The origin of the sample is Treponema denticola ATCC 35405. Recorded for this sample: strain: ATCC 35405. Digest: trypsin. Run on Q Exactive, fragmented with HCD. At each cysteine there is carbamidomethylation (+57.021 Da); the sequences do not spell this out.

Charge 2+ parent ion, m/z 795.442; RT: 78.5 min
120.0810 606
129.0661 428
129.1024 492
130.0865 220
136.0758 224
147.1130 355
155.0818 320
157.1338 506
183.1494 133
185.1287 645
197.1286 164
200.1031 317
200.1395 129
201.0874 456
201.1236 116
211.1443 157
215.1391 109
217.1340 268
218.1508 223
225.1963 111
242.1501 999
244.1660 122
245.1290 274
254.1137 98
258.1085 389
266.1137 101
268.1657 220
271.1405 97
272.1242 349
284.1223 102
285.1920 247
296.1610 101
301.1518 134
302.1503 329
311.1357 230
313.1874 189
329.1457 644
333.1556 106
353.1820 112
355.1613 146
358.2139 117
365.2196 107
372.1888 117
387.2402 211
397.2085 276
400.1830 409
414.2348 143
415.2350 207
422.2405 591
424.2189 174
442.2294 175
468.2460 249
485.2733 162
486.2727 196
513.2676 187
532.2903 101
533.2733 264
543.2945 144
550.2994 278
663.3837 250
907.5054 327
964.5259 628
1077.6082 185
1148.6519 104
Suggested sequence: IAGAEALGPFLQGFAK (prob. 99%)
Formula: C75H116N18O20
Backbone bonds with an ion: 13 of 15
Protein's organism: Treponema denticola
Order not fixed by the main ion series: I1-A2, P9-F10
Assigned peaks:
y1 +K: 147.1130
y2 +A: 218.1508
y3 +F: 365.2196
y4 +G: 422.2405
y5 +Q: 550.2994
y6 +L: 663.3837
y8 +PF: 907.5054
y9 +G: 964.5259
y10 +L: 1077.6082
y11 +A: 1148.6519
b2 +IA: 185.1287
b3 +G: 242.1501
b4 +A: 313.1874
b5 +E: 442.2294
b6 +A: 513.2676
y1-H2O: 129.1024
y1-NH3: 130.0865
y2-H2O: 200.1395
y2-NH3: 201.1236
y5-NH3: 533.2733
b5-H2O: 424.2189
a2: 157.1338
a4: 285.1920
a5: 414.2348
a6: 485.2733
int. AG: 129.0661
int. GP: 155.0818
int. AGA: 200.1031
int. AE: 201.0874
int. PF-CO: 217.1340
int. PF: 245.1290
int. AEA-H2O: 254.1137
int. GAE: 258.1085
int. LGP: 268.1657
int. AEA: 272.1242
int. GPF: 302.1503
int. AGAE: 329.1457
int. QGF: 333.1556
int. PFL: 358.2139
int. LGPF: 415.2350
int. PFLQ: 486.2727
int. PFLQG: 543.2945
imm F: 120.0810